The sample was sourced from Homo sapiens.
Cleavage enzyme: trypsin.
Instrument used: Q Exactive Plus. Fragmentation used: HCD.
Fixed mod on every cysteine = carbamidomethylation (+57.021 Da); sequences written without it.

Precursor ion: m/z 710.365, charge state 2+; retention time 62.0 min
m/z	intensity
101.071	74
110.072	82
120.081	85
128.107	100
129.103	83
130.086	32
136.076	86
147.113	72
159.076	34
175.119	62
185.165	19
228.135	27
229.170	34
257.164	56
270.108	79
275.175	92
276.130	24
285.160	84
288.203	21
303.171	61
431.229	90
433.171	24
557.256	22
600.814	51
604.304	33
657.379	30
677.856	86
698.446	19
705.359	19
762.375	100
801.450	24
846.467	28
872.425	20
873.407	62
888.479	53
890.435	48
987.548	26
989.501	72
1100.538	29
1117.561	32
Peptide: [Acetyl]-LFQVQGTGANNTK 0.75; alternatively another sequence or form 0.25
Peak assignments: 128.107: a1, 762.375: y8, 275.175: a2, 431.229: b3, 120.081: imm F, 285.160: b2-H2O, 129.103: y1-H2O, 101.071: imm Q, 147.113: y1, 989.501: y10, 873.407: y9-NH3, 303.171: b2, 890.435: y9, 159.076: internal GT, 604.304: y6, 1117.561: y11, 130.086: y1-NH3, 1100.538: y11-NH3, 228.135: internal QV, 872.425: y9-H2O, 705.359: y7